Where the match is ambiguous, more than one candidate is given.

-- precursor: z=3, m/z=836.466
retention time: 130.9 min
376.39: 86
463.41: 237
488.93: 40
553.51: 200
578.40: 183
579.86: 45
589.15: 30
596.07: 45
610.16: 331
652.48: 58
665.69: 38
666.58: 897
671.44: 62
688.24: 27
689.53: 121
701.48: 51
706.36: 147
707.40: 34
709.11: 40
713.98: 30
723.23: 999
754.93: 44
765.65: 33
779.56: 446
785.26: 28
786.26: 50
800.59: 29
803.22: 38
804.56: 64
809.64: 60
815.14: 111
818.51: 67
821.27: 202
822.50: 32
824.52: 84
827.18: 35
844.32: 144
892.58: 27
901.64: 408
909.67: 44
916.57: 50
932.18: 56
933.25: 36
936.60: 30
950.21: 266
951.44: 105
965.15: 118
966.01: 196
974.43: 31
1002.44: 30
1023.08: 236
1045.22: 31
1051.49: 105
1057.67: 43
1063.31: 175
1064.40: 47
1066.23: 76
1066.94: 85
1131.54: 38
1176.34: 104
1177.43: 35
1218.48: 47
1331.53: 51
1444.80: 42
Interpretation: (+229.16)-K(+229.16)MEEEILLLEDQN(+0.98)SK(+229.16) [0.95]
PTMs: a TMT 6/10/11-plex tag on the N-terminus, a TMT 6/10/11-plex tag on K1, deamidation on N13 and a TMT 6/10/11-plex tag on K15
Formula: C101[13C]12H190N21[15N]3O36S
Theoretical neutral mass: 2506.3809 Da
Explained intensity: 74%
Backbone bonds with an ion: 11 of 14
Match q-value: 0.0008
Protein: Myosin-10 (MYH10, P35580)
Protein positions: 982-996
Order taken from the database: K1-E4
Matched peaks: 376.39 (y1), 463.41 (y2), 578.40 (y3), 706.36 (y4), 821.27 (y5), 950.21 (y6), 1063.31 (y7), 1176.34 (y8), 488.93 (b4(2+)), 553.51 (b5(2+)), 1218.48 (b6), 610.16 (b6(2+)), 1331.53 (b7), 666.58 (b7(2+)), 1444.80 (b8), 723.23 (b8(2+)), 779.56 (b9(2+)), 844.32 (b10(2+)), 901.64 (b11(2+)), 966.01 (b12(2+)), 1023.08 (b13(2+)), 1066.94 (b14(2+)), 688.24 (y4-18), 707.40 (y4 iso1), 1064.40 (y7 iso1), 1177.43 (y8 iso1)

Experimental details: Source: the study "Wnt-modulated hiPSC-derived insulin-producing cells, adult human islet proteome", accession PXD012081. The sample was prepared from Homo sapiens. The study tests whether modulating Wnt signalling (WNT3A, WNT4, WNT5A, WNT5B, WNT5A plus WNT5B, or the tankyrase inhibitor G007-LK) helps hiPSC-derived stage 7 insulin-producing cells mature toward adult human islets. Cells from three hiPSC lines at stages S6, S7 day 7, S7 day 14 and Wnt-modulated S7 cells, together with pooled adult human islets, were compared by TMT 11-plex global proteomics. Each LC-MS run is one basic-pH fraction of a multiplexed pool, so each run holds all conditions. Digestion of the proteins employed trypsin. Instrument = Orbitrap Fusion; fragmentation = CID. Fragment m/z values are accurate only to about 0.5.